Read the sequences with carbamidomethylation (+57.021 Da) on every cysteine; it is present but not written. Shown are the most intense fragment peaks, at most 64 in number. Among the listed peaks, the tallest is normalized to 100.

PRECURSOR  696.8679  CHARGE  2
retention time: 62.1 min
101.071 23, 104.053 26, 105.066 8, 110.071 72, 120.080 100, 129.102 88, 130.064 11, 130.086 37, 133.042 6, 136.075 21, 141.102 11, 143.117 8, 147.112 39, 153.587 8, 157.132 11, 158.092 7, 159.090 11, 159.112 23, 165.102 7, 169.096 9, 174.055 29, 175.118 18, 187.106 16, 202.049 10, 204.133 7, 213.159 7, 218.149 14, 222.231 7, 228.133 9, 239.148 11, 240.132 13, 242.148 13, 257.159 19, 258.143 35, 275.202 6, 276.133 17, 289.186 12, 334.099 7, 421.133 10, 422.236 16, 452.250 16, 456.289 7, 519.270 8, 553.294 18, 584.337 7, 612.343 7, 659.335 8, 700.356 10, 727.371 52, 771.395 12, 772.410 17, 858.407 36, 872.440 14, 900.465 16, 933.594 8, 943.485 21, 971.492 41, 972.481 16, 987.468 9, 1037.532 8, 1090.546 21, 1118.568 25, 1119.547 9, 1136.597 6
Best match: DRVLQDMLFQK
Est. probability: 99%
Calculated monoisotopic mass: 1391.7231 Da
Precursor error: -1.3 ppm
Explained intensity: 46%
Protein match: Putative Peptidyl-prolyl cis-trans isomerase D (NITMOv2_0866, A0A0K2G8J9)
Protein positions: 197-207
Peak annotations: 101.071: Q immonium | 104.053: M immonium | 120.080: F immonium | 129.102: y1-18 | 130.086: y1-17 | 147.112: y1 | 257.159: y2-18 | 258.143: y2-17 | 422.236: y3 | 612.343: b5 | 727.371: b6 | 858.407: b7 | 971.492: b8 | 1118.568: b9

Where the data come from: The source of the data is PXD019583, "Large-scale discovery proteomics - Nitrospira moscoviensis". The sample was prepared from Nitrospira moscoviensis. Sample details: run type: fraction series; strain: M-1; genome: NZ_CP011801.1; material: cells; medium: NOB mineral salts medium with nitrite; setting: membrane bioreactor, steady state; extract: soluble protein fraction, high pH reversed-phase fractionated; fraction: high pH fraction 6. Proteolysis was carried out with trypsin. The instrument used was Q Exactive.